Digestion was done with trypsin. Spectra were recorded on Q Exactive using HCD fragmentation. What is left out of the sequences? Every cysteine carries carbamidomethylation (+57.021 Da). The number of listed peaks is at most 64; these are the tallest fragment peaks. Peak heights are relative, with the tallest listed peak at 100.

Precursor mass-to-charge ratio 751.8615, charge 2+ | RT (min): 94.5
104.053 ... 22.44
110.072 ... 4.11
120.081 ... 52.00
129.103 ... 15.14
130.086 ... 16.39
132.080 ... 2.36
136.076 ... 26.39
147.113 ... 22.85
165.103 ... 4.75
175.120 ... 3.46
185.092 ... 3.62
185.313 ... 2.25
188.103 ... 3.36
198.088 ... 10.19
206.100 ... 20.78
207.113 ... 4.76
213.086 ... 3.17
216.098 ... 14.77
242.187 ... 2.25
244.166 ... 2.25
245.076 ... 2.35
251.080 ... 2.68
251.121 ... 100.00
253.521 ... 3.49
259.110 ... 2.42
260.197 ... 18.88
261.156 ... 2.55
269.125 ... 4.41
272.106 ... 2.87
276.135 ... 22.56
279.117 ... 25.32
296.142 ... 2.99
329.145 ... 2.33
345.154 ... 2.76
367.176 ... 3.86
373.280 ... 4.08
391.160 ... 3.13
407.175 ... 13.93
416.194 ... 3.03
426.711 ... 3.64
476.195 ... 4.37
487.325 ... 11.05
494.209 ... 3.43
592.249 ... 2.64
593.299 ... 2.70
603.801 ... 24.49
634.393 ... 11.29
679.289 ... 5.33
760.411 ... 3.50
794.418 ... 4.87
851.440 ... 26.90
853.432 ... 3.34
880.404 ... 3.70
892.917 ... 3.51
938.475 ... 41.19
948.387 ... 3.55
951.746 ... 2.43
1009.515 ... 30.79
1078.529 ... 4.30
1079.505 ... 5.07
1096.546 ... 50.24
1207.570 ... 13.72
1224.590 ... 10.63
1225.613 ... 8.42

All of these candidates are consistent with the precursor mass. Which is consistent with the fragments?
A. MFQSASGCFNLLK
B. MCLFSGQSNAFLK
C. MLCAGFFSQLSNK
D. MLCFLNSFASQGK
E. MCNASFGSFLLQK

Answer: A
The b and y ions that match come to 13 for A, 2 for B, 3 for C, 1 for D and 1 for E.

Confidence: confident, 99%
Peak assignments: 147.113 [y_1], 260.197 [y_2], 373.280 [y_3], 487.325 [y_4], 634.393 [y_5], 794.418 [y_6], 851.440 [y_7], 938.475 [y_8], 1009.515 [y_9], 1096.546 [y_10], 279.117 [b_2], 407.175 [b_3], 494.209 [b_4], 129.103 [y_1-H2O], 130.086 [y_1-NH3], 242.187 [y_2-H2O], 1078.529 [y_10-H2O], 1207.570 [y_11-NH3], 603.801 [y_11-H2O++], 476.195 [b_4-H2O], 251.121 [a_2], 188.103 [QS-CO internal], 198.088 [QS-H2O internal], 216.098 [QS internal], 276.135 [FQ internal], 104.053 [imm(M)], 120.081 [imm(F)]